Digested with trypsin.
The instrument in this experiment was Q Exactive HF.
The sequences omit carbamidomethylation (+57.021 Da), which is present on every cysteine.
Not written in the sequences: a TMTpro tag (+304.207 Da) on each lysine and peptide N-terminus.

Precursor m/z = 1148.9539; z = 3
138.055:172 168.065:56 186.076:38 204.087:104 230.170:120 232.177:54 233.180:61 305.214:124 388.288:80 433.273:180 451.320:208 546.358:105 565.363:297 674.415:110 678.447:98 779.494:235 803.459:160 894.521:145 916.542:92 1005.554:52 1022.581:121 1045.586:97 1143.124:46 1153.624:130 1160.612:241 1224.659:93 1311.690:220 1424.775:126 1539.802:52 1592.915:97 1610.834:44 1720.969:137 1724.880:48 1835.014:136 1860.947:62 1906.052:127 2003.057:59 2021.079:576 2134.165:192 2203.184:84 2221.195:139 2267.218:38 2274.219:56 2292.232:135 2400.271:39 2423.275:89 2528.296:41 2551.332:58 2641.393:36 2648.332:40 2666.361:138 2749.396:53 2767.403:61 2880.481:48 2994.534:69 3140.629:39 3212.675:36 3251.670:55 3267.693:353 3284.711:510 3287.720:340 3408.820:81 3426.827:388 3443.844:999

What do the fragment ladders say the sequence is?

Precursor m/z 1148.9539, charge 3+, neutral mass 3443.840 Da.

Reading from the C-terminal end, the y series starts at water plus a proton (19.018):
y1 451.320: +432.302 = K(+304.21)
y2 565.363: +114.043 = N
y3 678.447: +113.084 = L/I
y4 779.494: +101.047 = T
y5 894.521: +115.027 = D
y6 1022.581: +128.060 = Q
y7 1153.624: +131.043 = M
y8 1224.659: +71.035 = A
y9 1311.690: +87.031 = S
y10 1424.775: +113.085 = L/I
y11 1539.802: +115.027 = D
y12 1610.834: +71.032 = A
y13 1724.880: +114.046 = N
y? 2400.271: +675.391 = residues left unassigned
Gap from the last y ion to MH+: 1044.58 = residues left unassigned

For the b series, read from the N-terminus and start from a proton (1.007):
b1 433.273: +432.266 = Q with the terminal +304.21
b2 546.358: +113.085 = L/I
b3 674.415: +128.057 = Q
b4 803.459: +129.044 = E
b5 916.542: +113.083 = L/I
b6 1045.586: +129.044 = E
b7 1160.612: +115.026 = D
b8 1592.915: +432.303 = K(+304.21)
b9 1720.969: +128.054 = Q
b10 1835.014: +114.045 = N
b11 1906.052: +71.038 = A
b12 2021.079: +115.027 = D
b13 2134.165: +113.086 = L/I
b14 2221.195: +87.030 = S
b15 2292.232: +71.037 = A
b16 2423.275: +131.043 = M
b17 2551.332: +128.057 = Q
b18 2666.361: +115.029 = D
b19 2767.403: +101.042 = T
b20 2880.481: +113.078 = L/I
b21 2994.534: +114.053 = N
MH+ minus water minus the last b ion: 432.30 = K(+304.21)

Sequence matched: QLQELEDKQNADISAMQDTINK (theoretical mass 3443.839 Da). Caveat: nothing in these steps tells L from I.

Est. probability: 99%
Assignments:
305.214,tag ion
433.273,b1
451.320,y1
546.358,b2
565.363,y2
674.415,b3
678.447,y3
779.494,y4
803.459,b4
894.521,y5
916.542,b5
1005.554,y6-NH3
1022.581,y6
1045.586,b6
1143.124,y15(2+)
1153.624,y7
1160.612,b7
1224.659,y8
1311.690,y9
1424.775,y10
1539.802,y11
1592.915,b8
1610.834,y12
1720.969,b9
1724.880,y13
1835.014,b10
1906.052,b11
2003.057,b12-H2O
2021.079,b12
2134.165,b13
2203.184,b14-H2O
2221.195,b14
2267.218,y15-H2O
2274.219,b15-H2O
2292.232,b15
2400.271,y16
2423.275,b16
2551.332,b17
2648.332,b18-H2O
2666.361,b18
2749.396,b19-H2O
2767.403,b19
2880.481,b20
2994.534,b21